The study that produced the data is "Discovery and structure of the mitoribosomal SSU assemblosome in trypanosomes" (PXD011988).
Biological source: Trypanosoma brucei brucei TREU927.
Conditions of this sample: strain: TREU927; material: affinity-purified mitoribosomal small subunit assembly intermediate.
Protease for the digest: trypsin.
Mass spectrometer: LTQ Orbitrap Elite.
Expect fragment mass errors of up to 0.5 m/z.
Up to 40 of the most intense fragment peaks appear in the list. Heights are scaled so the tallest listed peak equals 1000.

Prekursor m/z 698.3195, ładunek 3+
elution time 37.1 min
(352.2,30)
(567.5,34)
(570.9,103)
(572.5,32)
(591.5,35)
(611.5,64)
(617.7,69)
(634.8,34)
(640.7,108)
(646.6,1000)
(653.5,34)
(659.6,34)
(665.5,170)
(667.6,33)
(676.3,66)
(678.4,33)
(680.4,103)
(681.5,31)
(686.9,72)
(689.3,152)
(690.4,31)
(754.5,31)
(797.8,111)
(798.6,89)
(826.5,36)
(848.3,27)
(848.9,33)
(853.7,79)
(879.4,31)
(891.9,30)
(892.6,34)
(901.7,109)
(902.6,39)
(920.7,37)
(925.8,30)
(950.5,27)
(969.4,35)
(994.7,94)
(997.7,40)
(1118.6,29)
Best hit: VGPGSTPLEDPAADQKSEWS plus a sodium ion in place of a proton (+21.982 Da), site not determined
Confidence in the match: probable, 90%
Could also be: -
Source protein: Uncharacterized protein (Tb07.13M20.300, Q57YB5) | Taxon: Trypanosoma brucei | Measured neutral mass: 2091.937 Da
Ions assigned: {"b14++": 665.5, "y14++": 797.8, "b18++": 901.7, "b19++": 994.7, "y19++": 997.7, "b12++": 572.5, "y7": 879.4, "y16++": 891.9, "y10": 1118.6, "y8": 950.5}